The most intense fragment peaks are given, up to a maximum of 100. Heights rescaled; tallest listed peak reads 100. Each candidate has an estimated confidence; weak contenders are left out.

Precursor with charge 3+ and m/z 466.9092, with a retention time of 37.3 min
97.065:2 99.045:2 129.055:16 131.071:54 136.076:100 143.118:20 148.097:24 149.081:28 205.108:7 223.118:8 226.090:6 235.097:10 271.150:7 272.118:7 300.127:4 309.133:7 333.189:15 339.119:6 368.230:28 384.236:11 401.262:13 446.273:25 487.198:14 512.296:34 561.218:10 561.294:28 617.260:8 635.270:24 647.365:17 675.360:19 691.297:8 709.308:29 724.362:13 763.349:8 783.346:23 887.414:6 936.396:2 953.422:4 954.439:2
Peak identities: 136.076 [Y immonium]; 271.150 [b(2)]; 333.189 [y(3)]; 384.236 [b(3)]; 446.273 [y(4)]; 512.296 [b(4)]; 561.294 [y(5)]; 647.365 [a(5)]; 675.360 [b(5)]; 724.362 [y(6)]; 887.414 [y(7)]
ID: RNLQYYDLSAR
P(correct): 0.99
Modifications: none
Chemical formula: C61H95N19O19
Monoisotopic mass: 1397.7052 Da
Explained intensity: 42%
Bonds covered: 7 of 10
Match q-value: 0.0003
Organism: Plasmodium falciparum
Observed mass: 1397.706 Da

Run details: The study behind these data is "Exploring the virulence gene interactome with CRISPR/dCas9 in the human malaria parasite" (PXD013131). Sample source (organism): Plasmodium falciparum 3D7. The study identifies proteins associated with var virulence gene regulatory elements in Plasmodium falciparum by targeting a tagged, catalytically inactive Cas9 to var promoters or introns, cross-linking, and immunoprecipitating chromatin for label-free proteomics. A non-targeted dCas9 strain served as background control, with replicate immunoprecipitations per strain. Sample details: strain: 3D7. Peptides were generated by digestion with trypsin. The spectra come from Q Exactive HF-X, and fragmentation was by HCD.